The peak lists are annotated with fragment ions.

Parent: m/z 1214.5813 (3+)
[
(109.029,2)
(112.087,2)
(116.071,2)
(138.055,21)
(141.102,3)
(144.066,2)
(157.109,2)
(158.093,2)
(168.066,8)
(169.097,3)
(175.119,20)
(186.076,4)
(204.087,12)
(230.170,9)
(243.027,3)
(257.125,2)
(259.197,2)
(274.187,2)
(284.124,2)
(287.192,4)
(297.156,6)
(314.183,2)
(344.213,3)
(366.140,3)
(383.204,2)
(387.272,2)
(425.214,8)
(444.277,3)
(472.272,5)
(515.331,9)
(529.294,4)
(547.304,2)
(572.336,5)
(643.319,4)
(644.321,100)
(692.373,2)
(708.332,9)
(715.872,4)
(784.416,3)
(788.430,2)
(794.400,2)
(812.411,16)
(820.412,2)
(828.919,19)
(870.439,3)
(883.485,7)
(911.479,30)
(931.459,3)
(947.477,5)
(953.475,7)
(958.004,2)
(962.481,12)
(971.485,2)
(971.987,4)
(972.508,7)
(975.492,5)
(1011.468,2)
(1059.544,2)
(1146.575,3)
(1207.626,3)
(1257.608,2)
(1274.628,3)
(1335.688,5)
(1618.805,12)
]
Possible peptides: unassigned
Neutral mass: 3640.722 Da

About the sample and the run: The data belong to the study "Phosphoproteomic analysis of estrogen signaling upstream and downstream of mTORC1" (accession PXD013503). The origin of the sample is Homo sapiens. Sample conditions: strain: MCF-7; material: cells; mixed conditions: estrogen; estrogen plus rapamycin. The experiment used Q Exactive as its mass spectrometer.